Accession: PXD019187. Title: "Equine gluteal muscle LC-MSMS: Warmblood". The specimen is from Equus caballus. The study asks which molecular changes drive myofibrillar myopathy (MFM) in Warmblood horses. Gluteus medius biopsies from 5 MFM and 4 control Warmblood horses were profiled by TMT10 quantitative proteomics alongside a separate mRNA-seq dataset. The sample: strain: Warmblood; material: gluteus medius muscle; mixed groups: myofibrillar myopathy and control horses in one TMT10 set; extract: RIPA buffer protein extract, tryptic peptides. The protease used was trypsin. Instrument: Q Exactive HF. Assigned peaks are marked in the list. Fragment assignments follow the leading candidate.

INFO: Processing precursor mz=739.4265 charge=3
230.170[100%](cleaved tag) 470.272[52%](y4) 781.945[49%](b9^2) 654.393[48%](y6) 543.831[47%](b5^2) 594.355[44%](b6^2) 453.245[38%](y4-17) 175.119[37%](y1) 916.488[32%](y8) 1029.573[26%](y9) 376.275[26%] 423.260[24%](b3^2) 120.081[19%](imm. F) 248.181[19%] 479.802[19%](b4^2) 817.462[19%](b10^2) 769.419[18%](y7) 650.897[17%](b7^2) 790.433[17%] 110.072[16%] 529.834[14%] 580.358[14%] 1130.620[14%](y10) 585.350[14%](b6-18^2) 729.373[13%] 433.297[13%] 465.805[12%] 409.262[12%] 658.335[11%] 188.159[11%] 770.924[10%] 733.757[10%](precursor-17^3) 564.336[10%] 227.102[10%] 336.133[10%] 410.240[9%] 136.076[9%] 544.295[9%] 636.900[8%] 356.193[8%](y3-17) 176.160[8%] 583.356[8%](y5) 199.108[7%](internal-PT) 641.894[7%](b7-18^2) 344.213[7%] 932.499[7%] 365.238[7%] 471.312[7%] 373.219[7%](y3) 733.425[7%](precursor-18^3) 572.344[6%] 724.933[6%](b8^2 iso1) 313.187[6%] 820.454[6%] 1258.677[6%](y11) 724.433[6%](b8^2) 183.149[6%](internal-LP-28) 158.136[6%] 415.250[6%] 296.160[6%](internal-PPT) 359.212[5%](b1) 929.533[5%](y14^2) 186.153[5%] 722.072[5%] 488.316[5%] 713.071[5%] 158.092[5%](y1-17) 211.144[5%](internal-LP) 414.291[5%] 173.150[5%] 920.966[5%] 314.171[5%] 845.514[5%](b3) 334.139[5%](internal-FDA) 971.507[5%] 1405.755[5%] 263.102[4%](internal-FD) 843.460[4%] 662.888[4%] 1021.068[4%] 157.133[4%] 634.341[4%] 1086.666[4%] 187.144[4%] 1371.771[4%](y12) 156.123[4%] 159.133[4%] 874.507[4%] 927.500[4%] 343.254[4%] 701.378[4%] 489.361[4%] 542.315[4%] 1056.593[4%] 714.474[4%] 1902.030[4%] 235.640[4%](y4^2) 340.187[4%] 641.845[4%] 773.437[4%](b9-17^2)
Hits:
* (tmt)-EK(tmt)ELQTIFDALPPTR: almost certain
Chemical formula: C95[13C]8H168N22[15N]2O29 | Mass error: -1.9 ppm | Intensity explained: 62% | Backbone bonds with an ion: 12 of 14 | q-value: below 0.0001 | Protein match: Dystrophin (DMD, A0A9L0RJK9) | Position in protein: 1071-1085 | Organism: Equus caballus | Measured neutral mass: 2215.258 Da | Order taken from the database: K2-E3, P13-T14